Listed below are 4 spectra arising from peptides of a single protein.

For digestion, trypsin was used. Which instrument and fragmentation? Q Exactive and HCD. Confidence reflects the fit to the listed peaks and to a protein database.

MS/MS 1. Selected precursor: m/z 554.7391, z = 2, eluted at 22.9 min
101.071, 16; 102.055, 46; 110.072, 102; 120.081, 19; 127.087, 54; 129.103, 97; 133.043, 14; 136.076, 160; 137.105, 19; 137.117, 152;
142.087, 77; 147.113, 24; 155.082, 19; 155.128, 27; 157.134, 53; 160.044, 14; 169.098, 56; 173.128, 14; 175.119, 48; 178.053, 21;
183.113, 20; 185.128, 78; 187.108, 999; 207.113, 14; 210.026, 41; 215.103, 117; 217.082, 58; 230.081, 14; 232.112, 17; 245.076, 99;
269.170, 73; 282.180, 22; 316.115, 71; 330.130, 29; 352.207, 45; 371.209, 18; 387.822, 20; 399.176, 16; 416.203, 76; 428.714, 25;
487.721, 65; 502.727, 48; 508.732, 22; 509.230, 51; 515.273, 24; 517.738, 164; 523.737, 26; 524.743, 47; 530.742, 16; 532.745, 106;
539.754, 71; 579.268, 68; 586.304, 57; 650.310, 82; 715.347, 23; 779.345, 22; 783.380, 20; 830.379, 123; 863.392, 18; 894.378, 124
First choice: DVDEAYM(ox)NK(+8) (99%)
Ion assignments:
155.128 → y1 +K(+8)
269.170 → y2 +N
416.203 → y3 +M(ox)
579.268 → y4 +Y
650.310 → y5 +A
779.345 → y6 +E
894.378 → y7 +D
215.103 → b2 +DV
330.130 → b3 +D
137.117 → y1-H2O
352.207 → y3-CH4SO
399.176 → y3-NH3
515.273 → y4-CH4SO
586.304 → y5-CH4SO
715.347 → y6-CH4SO
830.379 → y7-CH4SO
187.108 → a2
217.082 → int DE-CO
245.076 → int DE
316.115 → int DEA
102.055 → imm E
136.076 → imm Y

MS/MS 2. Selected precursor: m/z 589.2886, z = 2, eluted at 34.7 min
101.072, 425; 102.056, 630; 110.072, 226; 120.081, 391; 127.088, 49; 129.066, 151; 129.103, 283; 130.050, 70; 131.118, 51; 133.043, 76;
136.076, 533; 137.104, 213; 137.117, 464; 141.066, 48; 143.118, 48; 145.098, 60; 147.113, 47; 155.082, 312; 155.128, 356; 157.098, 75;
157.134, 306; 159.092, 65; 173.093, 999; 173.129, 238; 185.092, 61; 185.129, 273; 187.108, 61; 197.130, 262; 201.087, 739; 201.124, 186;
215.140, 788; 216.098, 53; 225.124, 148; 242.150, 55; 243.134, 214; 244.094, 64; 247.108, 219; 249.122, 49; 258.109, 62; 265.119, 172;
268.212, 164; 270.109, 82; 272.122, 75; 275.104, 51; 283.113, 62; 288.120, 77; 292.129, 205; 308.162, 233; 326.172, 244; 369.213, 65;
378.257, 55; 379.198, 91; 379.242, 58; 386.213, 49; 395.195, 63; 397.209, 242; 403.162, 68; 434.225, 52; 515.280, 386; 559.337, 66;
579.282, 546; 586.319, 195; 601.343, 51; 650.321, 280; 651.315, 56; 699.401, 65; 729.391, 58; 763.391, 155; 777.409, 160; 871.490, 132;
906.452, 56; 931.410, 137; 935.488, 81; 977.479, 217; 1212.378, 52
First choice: AEAESMYQIK(+8) (99%)
Ion assignments:
155.128 → y1 +K(+8)
268.212 → y2 +I
559.337 → y4 +YQ
777.409 → y6 +SM
906.452 → y7 +E
977.479 → y8 +A
201.087 → b2 +AE
272.122 → b3 +A
137.117 → y1-H2O
378.257 → y3-H2O
379.242 → y3-NH3
173.093 → a2
270.109 → int AES-H2O
288.120 → int AES
101.072 → imm Q
102.056 → imm E
136.076 → imm Y

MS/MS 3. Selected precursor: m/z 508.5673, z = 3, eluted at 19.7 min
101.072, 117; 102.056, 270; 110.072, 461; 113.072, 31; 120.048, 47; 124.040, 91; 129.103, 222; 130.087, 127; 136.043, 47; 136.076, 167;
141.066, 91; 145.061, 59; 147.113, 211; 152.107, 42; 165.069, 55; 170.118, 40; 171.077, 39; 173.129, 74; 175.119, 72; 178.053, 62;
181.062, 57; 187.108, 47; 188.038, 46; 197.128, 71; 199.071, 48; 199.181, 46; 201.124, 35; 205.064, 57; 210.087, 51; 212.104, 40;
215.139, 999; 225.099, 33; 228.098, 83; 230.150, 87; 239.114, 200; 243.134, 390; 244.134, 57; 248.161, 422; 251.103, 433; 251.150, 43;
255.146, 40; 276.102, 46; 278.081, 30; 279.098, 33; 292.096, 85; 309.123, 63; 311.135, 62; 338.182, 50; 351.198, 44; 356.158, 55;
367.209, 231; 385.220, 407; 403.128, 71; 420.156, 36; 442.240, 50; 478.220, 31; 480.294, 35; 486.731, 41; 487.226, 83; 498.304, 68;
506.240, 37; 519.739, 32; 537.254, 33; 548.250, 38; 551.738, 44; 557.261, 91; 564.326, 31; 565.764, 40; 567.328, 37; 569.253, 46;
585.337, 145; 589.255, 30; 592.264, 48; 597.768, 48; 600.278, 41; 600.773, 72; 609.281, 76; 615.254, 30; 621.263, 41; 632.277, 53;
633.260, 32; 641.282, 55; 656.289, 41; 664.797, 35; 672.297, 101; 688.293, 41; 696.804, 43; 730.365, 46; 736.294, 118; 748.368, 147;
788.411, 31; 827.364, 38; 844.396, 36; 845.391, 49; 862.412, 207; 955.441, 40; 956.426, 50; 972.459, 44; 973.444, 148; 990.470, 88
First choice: LESGM(ox)QNM(diox)SIHTK (90%)
Ion assignments:
147.113 → y1 +K
248.161 → y2 +T
385.220 → y3 +H
498.304 → y4 +I
585.337 → y5 +S
748.368 → y6 +M(diox)
862.412 → y7 +N
990.470 → y8 +Q
569.253 → y9 2+ +M(ox)
597.768 → y10 2+ +G
641.282 → y11 2+ +S
243.134 → b2 +LE
129.103 → y1-H2O
130.087 → y1-NH3
230.150 → y2-H2O
367.209 → y3-H2O
480.294 → y4-H2O
567.328 → y5-H2O
844.396 → y7-H2O
845.391 → y7-NH3
972.459 → y8-H2O
973.444 → y8-NH3
486.731 → y8-H2O 2+
487.226 → y8-NH3 2+
537.254 → y9-CH4SO 2+
565.764 → y10-CH4SO 2+
589.255 → y10-NH3 2+
609.281 → y11-CH4SO 2+
632.277 → y11-H2O 2+
696.804 → y12-H2O 2+
215.139 → a2
145.061 → int SG
173.129 → int SI-CO
201.124 → int SI
205.064 → int GM(ox)
239.114 → int HT
251.150 → int IH
276.102 → int M(ox)Q
278.081 → int NM(diox)
292.096 → int SGM(ox)
338.182 → int SIH
420.156 → int SGM(ox)Q
101.072 → imm Q
102.056 → imm E
110.072 → imm H

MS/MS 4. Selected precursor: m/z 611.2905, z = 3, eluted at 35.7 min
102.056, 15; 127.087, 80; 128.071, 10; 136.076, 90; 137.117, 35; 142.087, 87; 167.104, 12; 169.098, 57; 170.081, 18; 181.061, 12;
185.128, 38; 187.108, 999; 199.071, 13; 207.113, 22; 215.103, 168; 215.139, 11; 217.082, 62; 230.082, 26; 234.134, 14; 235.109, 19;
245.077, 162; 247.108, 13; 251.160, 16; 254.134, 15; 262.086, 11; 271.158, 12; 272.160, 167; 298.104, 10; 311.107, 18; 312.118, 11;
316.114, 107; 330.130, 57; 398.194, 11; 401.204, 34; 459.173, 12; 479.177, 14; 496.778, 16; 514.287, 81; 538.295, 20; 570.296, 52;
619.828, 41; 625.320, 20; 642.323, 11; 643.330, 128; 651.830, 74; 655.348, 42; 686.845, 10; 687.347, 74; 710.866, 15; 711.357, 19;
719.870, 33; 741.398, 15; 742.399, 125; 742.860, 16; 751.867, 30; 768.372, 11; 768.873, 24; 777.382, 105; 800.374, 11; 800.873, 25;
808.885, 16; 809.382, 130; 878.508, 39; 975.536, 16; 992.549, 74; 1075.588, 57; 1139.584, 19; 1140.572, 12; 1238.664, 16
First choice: DVDEAYM(ox)NK(+8)VELESR(+10) (99%)
Ion assignments:
185.128 → y1 +R(+10)
272.160 → y2 +S
401.204 → y3 +E
514.287 → y4 +L
643.330 → y5 +E
742.399 → y6 +V
878.508 → y7 +K(+8)
992.549 → y8 +N
496.778 → y8 2+
1139.584 → y9 +M(ox)
570.296 → y9 2+
651.830 → y10 2+ +Y
687.347 → y11 2+ +A
751.867 → y12 2+ +E
809.382 → y13 2+ +D
215.103 → b2 +DV
330.130 → b3 +D
459.173 → b4 +E
128.071 → y2-NH3 2+
625.320 → y5-H2O
1075.588 → y9-CH4SO
538.295 → y9-CH4SO 2+
619.828 → y10-CH4SO 2+
655.348 → y11-CH4SO 2+
719.870 → y12-CH4SO 2+
742.860 → y12-H2O 2+
777.382 → y13-CH4SO 2+
800.374 → y13-H2O 2+
800.873 → y13-NH3 2+
312.118 → b3-H2O
187.108 → a2
199.071 → int ES-H2O
207.113 → int AY-CO
217.082 → int ES
235.109 → int AY
245.077 → int DE
251.160 → int NK(+8)
262.086 → int M(ox)N
298.104 → int DEA-H2O
311.107 → int YM(ox)
316.114 → int DEA
398.194 → int M(ox)NK(+8)
479.177 → int DEAY
102.056 → imm E
136.076 → imm Y

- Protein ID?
  Keratin, type II cytoskeletal 8 (KRT8, P05787, Homo sapiens).

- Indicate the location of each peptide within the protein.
  DVDEAYMNK (199-207), DVDEAYMNKVELESR (199-213), AEAESMYQIK (276-285), LESGMQNMSIHTK (402-414).

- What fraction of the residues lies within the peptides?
  They cover 8% of the protein, 38 of its 483 residues.